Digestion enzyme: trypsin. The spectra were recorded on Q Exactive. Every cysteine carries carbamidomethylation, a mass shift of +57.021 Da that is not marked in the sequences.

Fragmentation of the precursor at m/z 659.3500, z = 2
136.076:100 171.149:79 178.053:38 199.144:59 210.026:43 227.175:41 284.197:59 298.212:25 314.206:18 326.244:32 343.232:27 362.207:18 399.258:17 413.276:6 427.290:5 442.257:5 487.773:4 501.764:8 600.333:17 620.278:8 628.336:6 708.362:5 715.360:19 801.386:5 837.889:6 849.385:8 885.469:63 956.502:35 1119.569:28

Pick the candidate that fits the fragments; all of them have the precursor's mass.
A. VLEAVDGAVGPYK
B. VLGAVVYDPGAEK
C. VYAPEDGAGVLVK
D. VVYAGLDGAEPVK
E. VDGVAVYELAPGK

Answer: D

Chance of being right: 0.90
Fragment ions: 136.076 (imm(Y)) | 171.149 (a2) | 885.469 (y9) | 199.144 (b2) | 956.502 (y10) | 1119.569 (y11) | 343.232 (y3) | 715.360 (y7) | 362.207 (b3) | 600.333 (y6)